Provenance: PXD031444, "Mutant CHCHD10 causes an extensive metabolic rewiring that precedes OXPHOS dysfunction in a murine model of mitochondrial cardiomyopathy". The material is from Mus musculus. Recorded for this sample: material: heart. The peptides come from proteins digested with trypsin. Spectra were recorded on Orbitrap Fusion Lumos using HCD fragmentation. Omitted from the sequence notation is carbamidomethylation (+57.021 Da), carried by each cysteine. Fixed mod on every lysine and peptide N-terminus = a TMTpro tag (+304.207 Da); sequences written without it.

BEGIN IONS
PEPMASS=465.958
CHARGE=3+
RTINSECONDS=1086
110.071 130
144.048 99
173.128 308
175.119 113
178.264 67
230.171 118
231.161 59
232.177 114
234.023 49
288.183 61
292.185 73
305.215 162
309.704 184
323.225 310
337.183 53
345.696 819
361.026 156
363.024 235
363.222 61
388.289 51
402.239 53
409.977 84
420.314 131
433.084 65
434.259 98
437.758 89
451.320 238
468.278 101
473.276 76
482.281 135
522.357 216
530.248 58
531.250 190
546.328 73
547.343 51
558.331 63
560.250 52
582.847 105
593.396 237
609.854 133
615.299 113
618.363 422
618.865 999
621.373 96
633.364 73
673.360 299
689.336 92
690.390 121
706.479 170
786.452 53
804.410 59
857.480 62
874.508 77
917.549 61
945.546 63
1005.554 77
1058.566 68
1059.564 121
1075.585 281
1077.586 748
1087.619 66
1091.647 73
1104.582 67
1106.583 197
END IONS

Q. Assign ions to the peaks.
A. 451.320 (y1+ +K), 522.357 (y2+ +A), 593.396 (y3+ +A), 706.479 (y4+ +I), 468.278 (y6++ +ND), 231.161 (b1++ +R), 288.183 (b2++ +N), 690.390 (b3+ +D), 345.696 (b3++), 402.239 (b4++ +I), 874.508 (b5+ +A), 437.758 (b5++), 945.546 (b6+ +A), 473.276 (b6++), 558.331 (b2-NH3+), 673.360 (b3-NH3+), 337.183 (b3-NH3++), 857.480 (b5-NH3+), 917.549 (a6+), 305.215 (tag ion)

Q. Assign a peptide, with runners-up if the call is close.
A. RNDIAAK
Confidence: very high, 99%

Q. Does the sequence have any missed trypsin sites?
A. Yes: after R1 (1 in all).

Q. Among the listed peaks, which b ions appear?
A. b1, b2, b3, b4, b5 and b6.

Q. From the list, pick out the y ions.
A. y1, y2, y3, y4 and y6.

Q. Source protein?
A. Myoglobin (Mb, P04247), residues 140 to 146 (shared; other genes: 1).